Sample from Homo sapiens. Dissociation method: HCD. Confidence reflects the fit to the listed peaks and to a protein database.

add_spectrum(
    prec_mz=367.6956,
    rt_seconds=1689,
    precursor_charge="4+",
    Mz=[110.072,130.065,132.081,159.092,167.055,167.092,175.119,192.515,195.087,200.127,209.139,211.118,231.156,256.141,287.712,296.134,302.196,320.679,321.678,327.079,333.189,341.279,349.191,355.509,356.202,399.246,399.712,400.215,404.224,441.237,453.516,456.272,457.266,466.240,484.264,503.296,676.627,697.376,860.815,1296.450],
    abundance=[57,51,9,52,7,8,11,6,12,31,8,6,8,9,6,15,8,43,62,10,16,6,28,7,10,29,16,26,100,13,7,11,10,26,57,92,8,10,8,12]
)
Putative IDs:
* AARGAGWTGHVAGTR - confident, 99%
PTMs: none
Formula: C62H98N24O18
Precursor error: +2.9 ppm
Matched intensity: 61%
Backbone bonds with an ion: 10 of 14
Observed mass: 1466.753 Da
Stretches of unproven order: A2-G4, A5-G6, G13-T14
Peak assignments:
ion	m/z
y1 +R	175.12
y3 +GT	333.19
y4 +A	404.22
y5 +V	503.30
y6++ +H	320.68
y7 +G	697.38
y7++	349.19
y8++ +T	399.71
y14+++	466.24
b4	356.20
b6 +AG	484.26
internal-GH-CO	167.09
internal-GH	195.09
internal-TGH	296.13
Imm-H	110.07
Imm-W	159.09